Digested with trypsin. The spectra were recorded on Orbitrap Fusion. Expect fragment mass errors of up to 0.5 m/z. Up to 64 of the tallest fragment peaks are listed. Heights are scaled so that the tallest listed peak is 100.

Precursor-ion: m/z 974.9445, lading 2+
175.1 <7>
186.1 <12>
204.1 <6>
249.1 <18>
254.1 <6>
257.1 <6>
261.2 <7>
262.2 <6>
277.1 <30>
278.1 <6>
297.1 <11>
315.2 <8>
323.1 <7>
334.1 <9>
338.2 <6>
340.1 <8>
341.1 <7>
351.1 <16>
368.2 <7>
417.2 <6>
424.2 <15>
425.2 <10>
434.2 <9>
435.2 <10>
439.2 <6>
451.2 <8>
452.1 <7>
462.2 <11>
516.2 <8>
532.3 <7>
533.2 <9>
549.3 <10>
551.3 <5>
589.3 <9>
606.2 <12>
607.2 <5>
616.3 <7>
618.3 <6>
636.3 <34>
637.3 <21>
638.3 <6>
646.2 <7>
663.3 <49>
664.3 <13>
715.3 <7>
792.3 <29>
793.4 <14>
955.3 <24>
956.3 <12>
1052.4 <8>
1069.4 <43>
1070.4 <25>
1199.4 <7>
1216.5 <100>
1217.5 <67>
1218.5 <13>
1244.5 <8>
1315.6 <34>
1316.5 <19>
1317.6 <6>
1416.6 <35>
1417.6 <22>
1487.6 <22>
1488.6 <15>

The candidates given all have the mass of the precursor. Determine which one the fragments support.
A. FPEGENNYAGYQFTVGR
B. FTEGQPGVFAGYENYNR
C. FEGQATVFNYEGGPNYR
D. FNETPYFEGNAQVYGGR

It is C, FEGQATVFNYEGGPNYR. b and y ions matched in the spectrum: 2 for A, 4 for B, 17 for C and 6 for D.

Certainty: firm, 99%
Matched peaks: 175.1 is y(1), 249.1 is a(2), 277.1 is b(2), 334.1 is b(3), 338.2 is y(2), 434.2 is a(4) or y(3)-H2O, 435.2 is y(3)-NH3, 462.2 is b(4), 516.2 is b(5)-NH3, 532.3 is y(4)-NH3, 533.2 is b(5), 549.3 is y(4), 589.3 is y(5)-NH3, 606.2 is y(5), 607.2 is y(5) 13C, 616.3 is b(6)-H2O, 646.2 is y(6)-NH3, 663.3 is y(6), 664.3 is y(6) 13C, 715.3 is b(7)-H2O, 792.3 is y(7), 793.4 is y(7) 13C, 955.3 is y(8), 956.3 is y(8) 13C, 1052.4 is y(9)-NH3, 1069.4 is y(9), 1070.4 is y(9) 13C, 1199.4 is y(10)-NH3, 1216.5 is y(10), 1217.5 is y(10) 13C, 1315.6 is y(11), 1316.5 is y(11) 13C, 1416.6 is y(12), 1417.6 is y(12) 13C, 1487.6 is y(13), 1488.6 is y(13) 13C